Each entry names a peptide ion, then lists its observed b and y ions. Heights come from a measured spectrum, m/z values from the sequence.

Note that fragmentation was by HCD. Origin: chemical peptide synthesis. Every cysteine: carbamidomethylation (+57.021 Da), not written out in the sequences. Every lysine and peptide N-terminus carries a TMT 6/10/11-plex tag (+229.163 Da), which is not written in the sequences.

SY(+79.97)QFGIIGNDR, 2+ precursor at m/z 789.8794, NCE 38
175.119: 100 (y1)
290.146: 6 (y2)
317.202: 16 (b1)
404.189: 5 (y3)
461.210: 24 (y4)
560.232: 8 (b2)
574.294: 15 (y5)
687.378: 4 (y6)
688.290: 17 (b3)
744.400: 14 (y7)
835.359: 9 (b4)
891.468: 7 (y8)
892.380: 26 (b5)
1005.464: 22 (b6)
1019.527: 8 (y9)
1118.548: 8 (b7)
1262.557: 2 (y10)
1289.613: 3 (b9)
1404.640: 16 (b10)

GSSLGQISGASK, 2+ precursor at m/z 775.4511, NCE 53
287.192: 74 (b1)
374.224: 91 (b2)
376.276: 27 (y1)
461.256: 100 (b3)
463.308: 18 (y2)
534.345: 5 (y3)
574.340: 37 (b4)
591.366: 7 (y4)
631.361: 41 (b5)
632.359: 7 (y11(2+))
678.398: 9 (y5)
759.420: 27 (b6)
791.482: 1 (y6)
872.504: 3 (b7)
959.536: 2 (b8)

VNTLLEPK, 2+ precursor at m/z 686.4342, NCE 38
329.239: 26 (b1)
376.276: 11 (y1)
443.282: 15 (b2)
473.328: 100 (y2)
544.329: 21 (b3)
602.371: 12 (y3)
657.413: 23 (b4)
715.455: 10 (y4)
770.497: 17 (b5)
828.539: 4 (y5)
899.540: 24 (b6)
929.587: 3 (y6)
1043.630: 4 (y7)

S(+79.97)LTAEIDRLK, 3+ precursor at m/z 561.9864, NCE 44
323.234: 100 (y3(2+))
376.276: 94 (y1)
380.748: 6 (y4(2+))
397.169: 13 (b1)
437.290: 42 (y5(2+))
489.360: 55 (y2)
501.811: 4 (y6(2+))
537.329: 12 (y7(2+))
587.853: 15 (y8(2+))
598.300: 1 (b8(2+))
644.395: 13 (y9(2+))
682.337: 3 (b4)
760.488: 2 (y4)
811.380: 8 (b5)
873.572: 3 (y5)
1002.615: 3 (y6)
1073.652: 4 (y7)
1174.699: 3 (y8)

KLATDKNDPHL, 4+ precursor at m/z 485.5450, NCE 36
269.161: 11 (y2)
294.218: 2 (b1(2+))
350.760: 1 (b2(2+))
366.214: 13 (y3)
386.278: 3 (b3(2+))
448.965: 3 (b6(3+))
486.980: 5 (b7(3+))
494.316: 5 (b5(2+))
525.322: 100 (b8(3+))
557.673: 4 (b9(3+))

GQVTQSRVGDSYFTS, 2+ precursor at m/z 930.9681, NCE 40
207.098: 11 (y2)
287.192: 35 (b1)
354.166: 2 (y3)
415.250: 66 (b2)
493.783: 13 (b7(2+))
514.319: 45 (b3)
543.317: 2 (b8(2+))
571.828: 4 (b9(2+))
615.366: 34 (b4)
629.341: 100 (b10(2+))
672.857: 13 (b11(2+))
743.425: 33 (b5)
754.389: 14 (b12(2+))
827.923: 7 (b13(2+))
830.457: 12 (b6)
878.447: 3 (b14(2+))
1118.511: 4 (y10)
1246.570: 2 (y11)
1257.675: 3 (b10)
1347.618: 5 (y12)
1446.686: 2 (y13)

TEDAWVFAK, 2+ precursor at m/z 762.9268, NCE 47
331.218: 24 (b1)
376.276: 30 (y1)
440.268: 1 (y5(2+))
447.313: 20 (y2)
460.260: 18 (b2)
575.287: 100 (b3)
594.381: 15 (y3)
646.325: 41 (b4)
693.450: 5 (y4)
832.404: 19 (b5)
879.529: 1 (y5)
931.472: 6 (b6)
950.566: 1 (y6)
1078.541: 1 (b7)

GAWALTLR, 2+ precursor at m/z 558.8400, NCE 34
175.119: 100 (y1)
287.192: 13 (b1)
288.203: 9 (y2)
358.229: 17 (b2)
389.251: 4 (y3)
544.308: 25 (b3)
573.372: 11 (y5)
615.345: 76 (b4)
728.429: 65 (b5)
759.451: 15 (y6)
829.477: 61 (b6)
830.488: 31 (y7)
942.561: 18 (b7)

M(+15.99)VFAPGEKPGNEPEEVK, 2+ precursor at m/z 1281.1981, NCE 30
376.276: 30 (y1)
377.206: 13 (b1)
475.344: 23 (y2)
476.274: 12 (b2)
604.387: 15 (y3)
623.342: 29 (b3)
694.380: 61 (b4)
792.953: 15 (y10(2+))
830.482: 53 (y5)
934.512: 90 (y13(2+))
959.525: 12 (y6)
970.030: 21 (y14(2+))
1043.565: 18 (y15(2+))
1073.568: 6 (y7)
1093.099: 20 (y16(2+))
1093.564: 25 (b16(2+))
1130.589: 6 (y8)
1227.642: 100 (y9)
1334.754: 31 (b8)
1868.017: 22 (y13)

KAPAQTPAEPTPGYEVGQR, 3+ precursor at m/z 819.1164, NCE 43
175.119: 34 (y1)
294.218: 20 (b1(2+))
303.178: 5 (y2)
329.736: 42 (b2(2+))
360.199: 16 (y3)
378.263: 13 (b3(2+))
413.781: 58 (b4(2+))
453.227: 9 (y8(2+))
459.267: 40 (y4)
477.810: 100 (b5(2+))
528.334: 37 (b6(2+))
576.861: 4 (b7(2+))
587.428: 62 (b1)
588.310: 10 (y5)
612.379: 8 (b8(2+))
658.465: 35 (b2)
676.901: 4 (b9(2+))
751.373: 8 (y6)
755.518: 3 (b3)
808.395: 19 (y7)
826.555: 14 (b4)
905.448: 36 (y8)
954.614: 16 (b5)
1006.495: 5 (y9)
1055.661: 6 (b6)
1103.548: 34 (y10)
1232.591: 2 (y11)
1303.628: 3 (y12)
1400.680: 7 (y13)

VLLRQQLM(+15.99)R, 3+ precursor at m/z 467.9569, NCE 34
175.119: 73 (y1)
322.154: 6 (y2)
329.239: 36 (b1)
356.258: 45 (b4(2+))
420.287: 13 (b5(2+))
435.238: 7 (y3)
442.323: 100 (b2)
480.774: 3 (y7(2+))
484.316: 72 (b6(2+))
537.316: 9 (y8(2+))
540.858: 61 (b7(2+))
555.407: 33 (b3)
563.297: 6 (y4)
614.376: 31 (b8(2+))
691.356: 7 (y5)

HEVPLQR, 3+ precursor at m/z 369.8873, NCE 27
175.119: 6 (y1)
184.118: 5 (b1(2+))
248.639: 34 (b2(2+))
257.161: 50 (y4(2+))
298.174: 13 (b3(2+))
303.178: 11 (y2)
367.229: 31 (b1)
416.262: 18 (y3)
496.272: 69 (b2)
513.314: 100 (y4)
595.340: 18 (b3)
612.383: 3 (y5)